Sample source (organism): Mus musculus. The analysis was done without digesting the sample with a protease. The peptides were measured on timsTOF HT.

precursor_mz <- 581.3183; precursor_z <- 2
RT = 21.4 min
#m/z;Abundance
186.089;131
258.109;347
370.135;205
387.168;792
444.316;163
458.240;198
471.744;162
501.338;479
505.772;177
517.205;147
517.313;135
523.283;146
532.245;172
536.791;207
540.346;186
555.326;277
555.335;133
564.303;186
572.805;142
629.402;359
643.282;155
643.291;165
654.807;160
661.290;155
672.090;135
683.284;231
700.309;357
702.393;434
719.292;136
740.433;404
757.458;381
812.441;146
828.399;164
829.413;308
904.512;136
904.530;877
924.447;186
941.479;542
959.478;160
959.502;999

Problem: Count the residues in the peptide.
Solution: It contains 10 residues.

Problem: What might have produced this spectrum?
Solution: EQFQQGKLLA (99%)

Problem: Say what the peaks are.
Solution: 959.50 is b8, 904.53 is y8, 387.17 is b3-H2O, 941.48 is b8-H2O, 501.34 is y5, 740.43 is y7-NH3, 757.46 is y7, 629.40 is y6, 700.31 is b6-H2O, 258.11 is b2, 536.79 is b9^2+, 828.40 is b7-H2O, 444.32 is y4, 471.74 is b8-NH3^2+, 643.28 is b5-H2O, 661.29 is b5, 572.81 is precursor-NH3^2+, 186.09 is int. QG

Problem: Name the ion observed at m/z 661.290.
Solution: The ion b5 accounts for m/z 661.290: the first 5 residues (EQFQQ), charge 1+.

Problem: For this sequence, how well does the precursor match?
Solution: Calculated m/z 581.3168 implies an error of +2.6 ppm.

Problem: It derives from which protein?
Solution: Small ribosomal subunit protein eS8 (Rps8, P62242), residues 164 to 173.